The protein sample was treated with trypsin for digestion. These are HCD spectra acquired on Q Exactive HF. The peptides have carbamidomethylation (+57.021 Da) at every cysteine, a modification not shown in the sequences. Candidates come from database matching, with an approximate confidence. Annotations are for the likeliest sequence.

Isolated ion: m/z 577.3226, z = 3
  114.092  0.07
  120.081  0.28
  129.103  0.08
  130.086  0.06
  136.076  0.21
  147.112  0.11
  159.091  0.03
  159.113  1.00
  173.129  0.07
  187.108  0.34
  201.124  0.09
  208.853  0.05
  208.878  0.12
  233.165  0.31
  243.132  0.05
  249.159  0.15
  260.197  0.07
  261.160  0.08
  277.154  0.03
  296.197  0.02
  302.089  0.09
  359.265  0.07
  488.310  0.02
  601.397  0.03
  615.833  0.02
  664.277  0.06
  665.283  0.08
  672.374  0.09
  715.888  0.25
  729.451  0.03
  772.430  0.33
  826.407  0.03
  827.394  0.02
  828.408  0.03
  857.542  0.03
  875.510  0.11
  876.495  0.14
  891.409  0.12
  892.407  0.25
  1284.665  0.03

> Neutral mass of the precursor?
(m/z − 1.00728) × 3 = 1728.946 Da.

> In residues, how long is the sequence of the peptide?
15 residues long.

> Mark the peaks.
{"y1 +K": 147.112, "y2 +I": 260.197, "y3 +V": 359.265, "y4 +E": 488.310, "y5 +I": 601.397, "y6 +Q": 729.451, "y7 +K": 857.542, "y10^2 +EDE": 615.833, "y11^2 +L": 672.374, "y12^2 +S": 715.888, "y13^2 +L": 772.430, "b2 +SV": 187.108, "y1-H2O": 129.103, "y1-NH3": 130.086, "a2": 159.113, "internal LS-CO": 173.129, "internal LS": 201.124, "internal LE": 243.132}

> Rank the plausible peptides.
{"SVLSLEDEKQIEVIK": "very high"}

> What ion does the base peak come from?
For m/z 159.113, the assignment is a2: the first 2 residues (SV), charge 1+, minus CO.

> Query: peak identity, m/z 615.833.
m/z 615.833 = y10^2; the last 10 residues (EDEKQIEVIK), charge 2+.